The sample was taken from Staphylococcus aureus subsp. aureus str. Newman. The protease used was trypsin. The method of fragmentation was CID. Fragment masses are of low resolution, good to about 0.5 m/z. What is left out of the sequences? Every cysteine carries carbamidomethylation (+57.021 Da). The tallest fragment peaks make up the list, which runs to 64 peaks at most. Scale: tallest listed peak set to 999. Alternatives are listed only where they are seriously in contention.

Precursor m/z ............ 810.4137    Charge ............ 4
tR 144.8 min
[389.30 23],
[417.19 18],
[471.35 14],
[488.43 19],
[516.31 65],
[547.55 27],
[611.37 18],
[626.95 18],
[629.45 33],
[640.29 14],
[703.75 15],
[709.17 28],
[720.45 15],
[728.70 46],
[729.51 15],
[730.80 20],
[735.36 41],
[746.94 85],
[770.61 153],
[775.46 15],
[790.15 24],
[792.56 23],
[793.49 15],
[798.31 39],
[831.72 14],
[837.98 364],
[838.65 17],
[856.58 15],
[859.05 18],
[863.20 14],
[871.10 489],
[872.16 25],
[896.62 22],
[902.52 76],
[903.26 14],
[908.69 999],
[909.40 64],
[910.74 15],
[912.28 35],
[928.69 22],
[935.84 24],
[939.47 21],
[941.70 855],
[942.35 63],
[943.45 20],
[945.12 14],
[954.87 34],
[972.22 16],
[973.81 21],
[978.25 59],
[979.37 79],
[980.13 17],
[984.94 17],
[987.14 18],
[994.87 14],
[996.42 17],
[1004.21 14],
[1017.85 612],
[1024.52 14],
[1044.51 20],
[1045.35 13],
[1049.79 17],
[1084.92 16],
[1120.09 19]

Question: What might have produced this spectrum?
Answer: GMDIVIVTTANTDEEARELLANFGMPFRK
Confidence: 99%

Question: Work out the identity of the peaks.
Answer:
908.69	y24+++ or b17++
941.70	y25+++
1017.85	y27+++
871.10	y23+++
837.98	y22+++
770.61	y20+++
746.94	y19+++
516.31	b5
735.36	y6
954.87	y16++
629.45	b6
547.55	y4
790.15	y13++
389.30	a4